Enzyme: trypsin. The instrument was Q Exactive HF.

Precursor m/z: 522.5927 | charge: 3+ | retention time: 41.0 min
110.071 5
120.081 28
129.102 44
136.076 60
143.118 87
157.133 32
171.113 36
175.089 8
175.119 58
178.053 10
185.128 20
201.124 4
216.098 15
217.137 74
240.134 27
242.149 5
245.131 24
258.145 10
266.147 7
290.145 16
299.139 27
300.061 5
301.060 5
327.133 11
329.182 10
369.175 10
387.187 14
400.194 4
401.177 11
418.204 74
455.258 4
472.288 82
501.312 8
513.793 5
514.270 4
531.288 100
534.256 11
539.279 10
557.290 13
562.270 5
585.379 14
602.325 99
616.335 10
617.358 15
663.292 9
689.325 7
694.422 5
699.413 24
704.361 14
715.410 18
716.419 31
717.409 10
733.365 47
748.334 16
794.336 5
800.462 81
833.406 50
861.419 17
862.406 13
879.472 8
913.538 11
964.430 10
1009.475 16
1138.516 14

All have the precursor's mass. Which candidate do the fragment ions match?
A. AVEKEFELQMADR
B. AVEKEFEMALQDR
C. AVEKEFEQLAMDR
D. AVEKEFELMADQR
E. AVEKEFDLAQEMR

The answer is AVEKEFEMALQDR, option B.

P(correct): 0.99
Ion assignments:
y4: 531.288
y5: 602.325
a2: 143.118
y3: 418.204
y1: 175.119
b7: 833.406
y6: 733.365
b2: 171.113
internal AL-CO: 157.133
F immonium: 120.081
internal EK-H2O: 240.134
internal AL: 185.128
y8: 1009.475
y2: 290.145
internal EKE: 387.187
b6: 704.361
y9: 1138.516
b5: 557.290
y7: 862.406
internal EKEF: 534.256
y3-NH3: 401.177
internal EK: 258.145
b5-H2O: 539.279
internal EKE-H2O: 369.175
y11-H2O²⁺: 689.325
y4²⁺: 266.147
internal LQ: 242.149
y3-H2O: 400.194